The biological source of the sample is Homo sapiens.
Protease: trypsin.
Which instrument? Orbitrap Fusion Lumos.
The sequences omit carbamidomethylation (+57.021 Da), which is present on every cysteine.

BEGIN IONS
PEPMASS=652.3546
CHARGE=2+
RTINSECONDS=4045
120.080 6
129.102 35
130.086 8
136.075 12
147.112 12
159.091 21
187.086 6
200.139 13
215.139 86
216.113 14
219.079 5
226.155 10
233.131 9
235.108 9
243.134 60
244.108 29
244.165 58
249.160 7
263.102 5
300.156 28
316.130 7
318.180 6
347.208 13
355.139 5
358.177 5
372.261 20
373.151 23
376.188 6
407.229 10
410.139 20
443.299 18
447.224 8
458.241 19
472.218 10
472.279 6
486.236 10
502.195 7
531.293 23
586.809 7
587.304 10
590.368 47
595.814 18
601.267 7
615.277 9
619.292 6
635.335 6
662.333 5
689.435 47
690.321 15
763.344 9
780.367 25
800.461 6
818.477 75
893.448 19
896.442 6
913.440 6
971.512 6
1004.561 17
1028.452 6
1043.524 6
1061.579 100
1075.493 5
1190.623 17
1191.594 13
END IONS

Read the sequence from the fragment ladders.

At charge 2+, a precursor m/z of 652.3546 gives a neutral mass of 1302.695 Da.

Here is the y series, read from the C-terminus and starting from water plus a proton (19.018):
y1 147.112: +128.094 = K
y2 244.165: +97.053 = P
y3 372.261: +128.096 = K
y4 443.299: +71.038 = A
y5 590.368: +147.069 = F
y6 689.435: +99.067 = V
y7 818.477: +129.042 = E
y8 1004.561: +186.084 = W
y9 1061.579: +57.018 = G
y10 1190.623: +129.044 = E
From the last y ion up to MH+: 113.08 = L/I

b series | from N-terminus | start H+ (1.007):
b2 243.134: +242.127 = possibly E + L/I, or K + N
b3 300.156: +57.022 = G
b4 486.236: +186.080 = W
b5 615.277: +129.041 = E

The peptide assignment is LEGWEVFAKPK, for which the calculated mass is 1302.697 Da. Telling L from I takes more than these masses.

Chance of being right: 99%
Matched peaks: F immonium at 120.080, y1-H2O at 129.102, y1-NH3 at 130.086, y1 at 147.112, W immonium at 159.091, internal AK at 200.139, a2 at 215.139, internal GW-CO at 216.113, y2-H2O at 226.155, b2 at 243.134, internal GW at 244.108, y2 at 244.165, b3 at 300.156, internal WE at 316.130, internal VFA at 318.180, internal FAK at 347.208, internal EGW-H2O at 355.139, internal EVF-H2O at 358.177, y3 at 372.261, internal EGW at 373.151, internal EVF at 376.188, y4 at 443.299, internal EVFA at 447.224, a4 at 458.241, internal GWEV at 472.218, b4 at 486.236, internal EGWE at 502.195, y9²⁺ at 531.293, y10-H2O²⁺ at 586.809, y10-NH3²⁺ at 587.304, y5 at 590.368, y10²⁺ at 595.814, b5 at 615.277, y6 at 689.435, y7-H2O at 800.461, y7 at 818.477, y8 at 1004.561, b9-NH3 at 1043.524, y9 at 1061.579, y10 at 1190.623